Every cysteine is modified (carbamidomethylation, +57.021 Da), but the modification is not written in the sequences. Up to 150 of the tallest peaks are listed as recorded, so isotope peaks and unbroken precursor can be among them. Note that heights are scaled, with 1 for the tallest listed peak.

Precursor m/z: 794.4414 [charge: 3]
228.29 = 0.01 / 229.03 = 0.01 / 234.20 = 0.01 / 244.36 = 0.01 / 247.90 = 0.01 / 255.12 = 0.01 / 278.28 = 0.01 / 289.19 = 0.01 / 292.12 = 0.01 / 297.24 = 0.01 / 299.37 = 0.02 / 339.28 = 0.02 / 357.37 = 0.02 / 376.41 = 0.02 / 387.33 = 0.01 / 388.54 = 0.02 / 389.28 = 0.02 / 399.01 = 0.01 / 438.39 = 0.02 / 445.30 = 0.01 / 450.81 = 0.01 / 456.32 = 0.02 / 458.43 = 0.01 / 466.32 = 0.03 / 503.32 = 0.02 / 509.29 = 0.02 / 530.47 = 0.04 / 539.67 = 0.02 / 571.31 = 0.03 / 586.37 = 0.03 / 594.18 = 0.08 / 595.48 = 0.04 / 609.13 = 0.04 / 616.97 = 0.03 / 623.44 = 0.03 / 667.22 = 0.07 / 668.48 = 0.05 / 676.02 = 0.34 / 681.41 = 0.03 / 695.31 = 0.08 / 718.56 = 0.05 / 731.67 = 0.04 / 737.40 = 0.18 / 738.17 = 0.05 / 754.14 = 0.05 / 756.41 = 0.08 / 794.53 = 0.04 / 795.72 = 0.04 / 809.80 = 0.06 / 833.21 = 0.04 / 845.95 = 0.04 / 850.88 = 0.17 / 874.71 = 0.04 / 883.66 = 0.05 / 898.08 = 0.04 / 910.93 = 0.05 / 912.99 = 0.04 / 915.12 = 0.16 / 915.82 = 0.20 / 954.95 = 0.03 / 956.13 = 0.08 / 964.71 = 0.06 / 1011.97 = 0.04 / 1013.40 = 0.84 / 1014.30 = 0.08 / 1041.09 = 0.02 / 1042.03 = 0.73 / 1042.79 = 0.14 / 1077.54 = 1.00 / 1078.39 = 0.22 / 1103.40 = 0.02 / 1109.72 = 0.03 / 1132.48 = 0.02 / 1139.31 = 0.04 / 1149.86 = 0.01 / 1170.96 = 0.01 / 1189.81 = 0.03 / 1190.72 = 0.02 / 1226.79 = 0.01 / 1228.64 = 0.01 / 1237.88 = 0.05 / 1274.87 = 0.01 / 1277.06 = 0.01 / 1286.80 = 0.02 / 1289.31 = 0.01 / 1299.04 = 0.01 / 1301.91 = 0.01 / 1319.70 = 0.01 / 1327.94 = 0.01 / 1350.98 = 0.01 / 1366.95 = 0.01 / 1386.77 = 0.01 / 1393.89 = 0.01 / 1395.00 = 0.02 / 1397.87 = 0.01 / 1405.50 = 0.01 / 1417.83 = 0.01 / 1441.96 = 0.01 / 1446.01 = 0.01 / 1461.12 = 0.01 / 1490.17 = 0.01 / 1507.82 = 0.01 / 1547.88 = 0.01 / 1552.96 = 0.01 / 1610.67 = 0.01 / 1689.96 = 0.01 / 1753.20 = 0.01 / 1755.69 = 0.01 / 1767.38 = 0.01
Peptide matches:
1. NLAGPVEIIGNIMEISNLLN(deam)KK (confidence 50%)
2. NLAGPVEIIGNIMEISN(deam)LLNKK (confidence 35%)
3. NLAGPVEIIGN(deam)IMEISNLLNKK (confidence 5%)
Too few site-determining ions to place the modification firmly.
Source protein: SH3 and PX domain-containing protein 2A (SH3PXD2A, Q5TCZ1) | Residues: 333-354
Labelled peaks for the first candidate: 530.47 = y9^2; 850.88 = y15^2; 915.82 = y16^2; 1013.40 = y18^2; 676.02 = y18^3; 1042.03 = y19^2; 695.31 = y19^3; 1077.54 = y20^2; 756.41 = y21^3; 681.41 = b7; 964.71 = b10; 883.66 = b17^2; 956.13 = y17-H2O^2; 874.71 = b17-H2O^2

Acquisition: The material is from Homo sapiens. Sample conditions: strain: MDA-MB-231; material: cells; extract: avidin pulldown of biotinylated proteins. enzyme=trypsin. Instrument used: LTQ Orbitrap Velos. Fragment tolerance: 0.5 m/z.